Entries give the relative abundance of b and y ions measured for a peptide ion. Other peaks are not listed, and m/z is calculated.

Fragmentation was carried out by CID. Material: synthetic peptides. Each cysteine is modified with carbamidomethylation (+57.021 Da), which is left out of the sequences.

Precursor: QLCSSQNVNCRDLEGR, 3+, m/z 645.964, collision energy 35
232.140 10 y2
237.637 1 y4++
242.150 3 b2
295.151 1 y5++
361.183 1 y3
373.201 2 y6++
402.181 2 b3
453.217 10 y7++
474.267 6 y4
489.213 1 b4
510.238 51 y8++
559.772 29 y9++
576.245 1 b5
589.294 3 y5
616.794 37 y10++
674.298 2 b11++
680.823 37 y11++
704.303 1 b6
724.339 52 y12++
731.812 1 b12++
745.395 1 y6
767.855 98 y13++
788.354 1 b13++
818.346 1 b7
847.870 100 y14++
852.875 4 b14++
904.412 3 y15++
905.426 1 y7
917.415 1 b8
1019.469 1 y8
1031.458 1 b9
1232.580 1 y10
1447.671 1 y12

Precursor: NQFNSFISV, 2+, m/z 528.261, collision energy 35
205.118 70 y2
243.109 49 b2
318.202 20 y3
390.177 4 b3
465.271 25 y4
504.220 17 b4
552.303 11 y5
591.252 29 b5
666.346 7 y6
738.321 25 b6
813.414 28 y7
851.405 100 b7
938.437 29 b8
941.473 2 y8

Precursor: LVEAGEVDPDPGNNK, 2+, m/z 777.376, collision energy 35
261.156 1 y2
342.202 4 b3
371.180 1 y7++
375.199 1 y3
413.239 8 b4
432.220 2 y4
470.261 5 b5
478.228 1 y9++
529.273 100 y5
571.260 4 y11++
599.304 25 b6
606.778 2 y12++
644.300 4 y6
671.299 22 y13++
698.372 50 b7
720.834 5 y14++
741.353 87 y7
813.399 68 b8
856.380 88 y8
910.452 2 b9
955.448 39 y9
1025.479 76 b10
1084.491 11 y10
1122.531 1 b11
1141.512 31 y11
1179.553 2 b12
1212.549 18 y12
1293.596 4 b13
1341.592 8 y13
1407.639 3 b14
1440.660 1 y14

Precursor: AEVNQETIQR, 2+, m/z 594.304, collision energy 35
175.119 6 y1
201.087 21 b2
300.155 14 b3
303.178 34 y2
387.709 1 y6++
414.198 9 b4
416.262 27 y3
444.730 10 y7++
494.265 100 y8++
517.309 51 y4
542.257 20 b5
558.786 5 y9++
646.352 54 y5
671.299 17 b6
772.347 10 b7
774.410 38 y6
885.431 16 b8
888.453 76 y7
987.522 30 y8
1013.490 14 b9
1116.564 1 y9

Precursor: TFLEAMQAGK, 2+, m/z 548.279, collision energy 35
204.134 4 y2
249.123 36 b2
267.639 1 y5++
275.171 7 y3
303.157 1 y6++
362.207 13 b3
403.230 9 y4
424.221 13 y8++
491.250 14 b4
497.755 3 y9++
534.270 19 y5
562.287 5 b5
605.308 26 y6
693.328 6 b6
734.350 43 y7
821.386 7 b7
847.434 100 y8
892.423 8 b8
949.445 4 b9
994.503 1 y9

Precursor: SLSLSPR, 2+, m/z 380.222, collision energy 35
175.119 1 y1
201.123 36 b2
272.172 2 y2
280.164 3 y5++
288.155 6 b3
336.706 1 y6++
359.204 14 y3
401.239 3 b4
472.288 10 y4
488.271 1 b5
559.320 100 y5
585.324 1 b6
672.404 1 y6